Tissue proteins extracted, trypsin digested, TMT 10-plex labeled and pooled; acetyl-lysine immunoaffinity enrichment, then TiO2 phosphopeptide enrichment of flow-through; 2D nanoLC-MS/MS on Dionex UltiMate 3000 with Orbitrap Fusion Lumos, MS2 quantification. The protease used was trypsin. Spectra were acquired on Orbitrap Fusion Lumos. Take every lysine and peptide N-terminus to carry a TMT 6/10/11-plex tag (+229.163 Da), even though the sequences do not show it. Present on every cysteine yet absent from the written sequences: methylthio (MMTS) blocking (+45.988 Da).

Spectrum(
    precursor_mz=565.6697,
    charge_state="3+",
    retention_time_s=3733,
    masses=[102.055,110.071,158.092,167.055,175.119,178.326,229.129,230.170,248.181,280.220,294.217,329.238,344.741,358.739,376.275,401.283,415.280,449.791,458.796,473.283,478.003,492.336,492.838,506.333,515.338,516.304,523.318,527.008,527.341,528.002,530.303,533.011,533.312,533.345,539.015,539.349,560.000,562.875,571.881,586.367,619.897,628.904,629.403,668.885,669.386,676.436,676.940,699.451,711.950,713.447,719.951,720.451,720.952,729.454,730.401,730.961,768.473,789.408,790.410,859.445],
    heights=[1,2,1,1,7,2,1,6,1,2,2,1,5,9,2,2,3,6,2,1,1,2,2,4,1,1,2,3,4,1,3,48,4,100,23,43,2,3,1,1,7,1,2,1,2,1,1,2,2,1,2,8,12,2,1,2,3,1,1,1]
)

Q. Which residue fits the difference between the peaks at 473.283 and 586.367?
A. The separation is 113.084, consistent with leucine or isoleucine (L/I) at residue mass 113.084.

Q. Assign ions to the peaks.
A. 102.055 is Imm-E; 158.092 is y1-NH3; 175.119 is y1; 229.129 is y2-NH3; 230.170 is cleaved tag; 294.217 is b1++; 358.739 is b2++; 415.280 is b3++; 449.791 is b4-H3PO4++; 473.283 is y4; 506.333 is b5-H3PO4++; 533.011 is prec-H3PO4+++; 562.875 is b6-H3PO4++; 586.367 is y5; 619.897 is b7-H3PO4++; 668.885 is b7++; 669.386 is b7++ M+1; 676.436 is b8-H3PO4++; 676.940 is b8-H3PO4++ M+1; 699.451 is y6; 711.950 is b9-H3PO4++; 768.473 is y7-H3PO4

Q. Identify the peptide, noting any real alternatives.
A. KEIS(ph)ILNIAR, 0.99

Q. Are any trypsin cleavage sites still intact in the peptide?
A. Missed after K1; count 1.

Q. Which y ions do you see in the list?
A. y1, y4, y5 and y6.

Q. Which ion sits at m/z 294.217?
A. m/z: 294.217 | Ion: b1++ | Description: the first residue (K), charge 2+